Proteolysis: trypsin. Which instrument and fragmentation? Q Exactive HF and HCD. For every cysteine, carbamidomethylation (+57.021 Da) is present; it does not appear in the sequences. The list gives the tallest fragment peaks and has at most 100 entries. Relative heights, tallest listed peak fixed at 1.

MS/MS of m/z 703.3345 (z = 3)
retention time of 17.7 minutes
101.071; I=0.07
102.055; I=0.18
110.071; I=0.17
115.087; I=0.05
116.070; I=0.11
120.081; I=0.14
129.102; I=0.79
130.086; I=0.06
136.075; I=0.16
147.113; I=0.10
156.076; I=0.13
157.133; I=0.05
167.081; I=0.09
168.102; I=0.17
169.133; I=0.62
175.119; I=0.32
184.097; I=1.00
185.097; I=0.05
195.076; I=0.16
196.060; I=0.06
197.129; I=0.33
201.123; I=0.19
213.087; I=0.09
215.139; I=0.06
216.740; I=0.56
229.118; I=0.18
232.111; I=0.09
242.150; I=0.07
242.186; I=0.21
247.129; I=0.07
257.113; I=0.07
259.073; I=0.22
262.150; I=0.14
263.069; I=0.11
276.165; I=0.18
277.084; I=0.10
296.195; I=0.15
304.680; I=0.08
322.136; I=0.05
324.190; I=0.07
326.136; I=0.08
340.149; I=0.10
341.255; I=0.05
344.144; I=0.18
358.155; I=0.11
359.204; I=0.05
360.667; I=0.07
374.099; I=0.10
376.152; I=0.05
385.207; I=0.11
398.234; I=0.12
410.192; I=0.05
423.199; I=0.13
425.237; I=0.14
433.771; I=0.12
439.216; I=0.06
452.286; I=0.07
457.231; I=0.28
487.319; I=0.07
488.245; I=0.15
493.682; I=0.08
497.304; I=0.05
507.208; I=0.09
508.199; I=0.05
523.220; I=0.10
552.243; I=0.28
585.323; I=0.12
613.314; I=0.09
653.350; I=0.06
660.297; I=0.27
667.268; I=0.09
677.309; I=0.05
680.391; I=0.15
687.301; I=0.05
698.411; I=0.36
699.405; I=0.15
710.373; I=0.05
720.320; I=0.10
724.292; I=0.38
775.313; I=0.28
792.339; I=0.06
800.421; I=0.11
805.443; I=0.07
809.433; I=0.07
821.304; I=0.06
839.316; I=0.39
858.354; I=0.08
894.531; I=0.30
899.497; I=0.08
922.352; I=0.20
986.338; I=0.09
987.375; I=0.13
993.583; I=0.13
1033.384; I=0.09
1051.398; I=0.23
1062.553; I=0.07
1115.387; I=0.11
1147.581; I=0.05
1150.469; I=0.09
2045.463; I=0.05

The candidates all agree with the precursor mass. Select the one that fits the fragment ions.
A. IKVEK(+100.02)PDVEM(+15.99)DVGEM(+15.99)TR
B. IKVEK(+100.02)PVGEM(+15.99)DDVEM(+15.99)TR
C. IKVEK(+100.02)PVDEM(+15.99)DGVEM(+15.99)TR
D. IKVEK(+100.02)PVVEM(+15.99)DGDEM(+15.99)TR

The answer is IKVEK(+100.02)PVVEM(+15.99)DGDEM(+15.99)TR, option D. Ion types: b and y; matched: 8 for A, 9 for B, 9 for C and 17 for D.

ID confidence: 0.99
Ion assignments:
immonium E	102.055
y1	175.119
b2	242.186
y2	276.165
int PVV	296.195
b3	341.255
y3-CH4SO	359.204
int VEM(+15.99)	376.152
b6^2	398.234
y3	423.199
int K(+100.02)PV	425.237
int VEK(+100.02)-H2O	439.216
b4-H2O	452.286
int VEK(+100.02)	457.231
y4-CH4SO	488.245
y8^2	493.682
b8^2	497.304
y4	552.243
int KVEK(+100.02)	585.323
y6-CH4SO	660.297
y5	667.268
b5-H2O	680.391
int PVVEM(+15.99)D	687.301
b5	698.411
y6	724.292
y7-H2O	821.304
y7	839.316
b7	894.531
y8-CH4SO	922.352
y8	986.338
b8	993.583
y9-CH4SO	1051.398
y9	1115.387
y10-CH4SO	1150.469